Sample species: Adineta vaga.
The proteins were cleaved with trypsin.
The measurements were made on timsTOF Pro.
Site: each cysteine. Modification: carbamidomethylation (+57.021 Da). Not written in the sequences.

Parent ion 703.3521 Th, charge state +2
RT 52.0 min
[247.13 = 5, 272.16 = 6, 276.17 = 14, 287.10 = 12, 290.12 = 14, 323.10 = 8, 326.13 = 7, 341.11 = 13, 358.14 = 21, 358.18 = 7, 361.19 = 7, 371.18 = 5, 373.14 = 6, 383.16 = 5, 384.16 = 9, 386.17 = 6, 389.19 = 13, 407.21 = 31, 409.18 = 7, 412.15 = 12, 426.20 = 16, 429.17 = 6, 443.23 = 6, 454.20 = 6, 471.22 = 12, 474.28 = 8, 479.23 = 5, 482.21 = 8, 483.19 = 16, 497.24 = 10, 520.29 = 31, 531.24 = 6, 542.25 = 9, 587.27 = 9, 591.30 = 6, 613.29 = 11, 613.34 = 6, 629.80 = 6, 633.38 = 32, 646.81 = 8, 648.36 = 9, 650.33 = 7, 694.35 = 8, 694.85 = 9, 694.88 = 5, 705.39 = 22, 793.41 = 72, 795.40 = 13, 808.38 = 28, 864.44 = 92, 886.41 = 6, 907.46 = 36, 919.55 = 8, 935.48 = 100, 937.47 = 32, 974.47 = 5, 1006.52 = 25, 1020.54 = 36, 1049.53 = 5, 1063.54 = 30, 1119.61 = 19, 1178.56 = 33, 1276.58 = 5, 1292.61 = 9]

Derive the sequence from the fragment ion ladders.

Neutral mass 1404.690 Da (precursor m/z 703.3521, 2+).

y ladder, starting at 19.018 for water plus a proton, read from the C-terminus:
y2 276.17: +257.15 = a mass that would fit E + K, or R + T
y3 407.21: +131.04 = M
y4 520.29: +113.08 = L/I
y5 633.38: +113.09 = L/I
y6 793.41: +160.03 = C(+57.02)
y7 864.44: +71.03 = A
y8 935.48: +71.04 = A
y9 1006.52: +71.04 = A
y10 1063.54: +57.02 = G
y11 1178.56: +115.02 = D
y12 1292.61: +114.05 = N
The last y ion falls 113.09 short of MH+, which corresponds to L/I

b ions: N-terminus first, starting mass one proton (1.007):
b? 471.22: +470.21 = a gap (residues unknown)
b? 542.25: +71.03 = A
b? 613.29: +71.04 = A
b? 886.41: +273.12 = a mass that would fit C(+57.02) + L/I, or S + W

Sequence with mass gaps: LNDGAAACLLM[257.15]. Mass does not tell L from I, so L stands for either.

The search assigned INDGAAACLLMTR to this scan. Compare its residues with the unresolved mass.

Gap 257.15 -> TR (257.149)
Total: 1404.685 Da calculated, 1404.690 Da from the precursor.

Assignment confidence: 0.99
Peak assignments: 276.17 (y2); 287.10 (internal-NDG); 326.13 (b3-NH3); 358.14 (internal-NDGA); 383.16 (b4-NH3); 407.21 (y3); 443.23 (a5); 454.20 (b5-NH3); 471.22 (b5); 520.29 (y4); 542.25 (b6); 613.29 (b7); 633.38 (y5); 646.81 (y12 2+); 694.35 (prec-H2O 2+); 694.85 (prec-NH3 2+); 793.41 (y6); 864.44 (y7); 886.41 (b9); 935.48 (y8); 1006.52 (y9); 1063.54 (y10); 1178.56 (y11); 1292.61 (y12)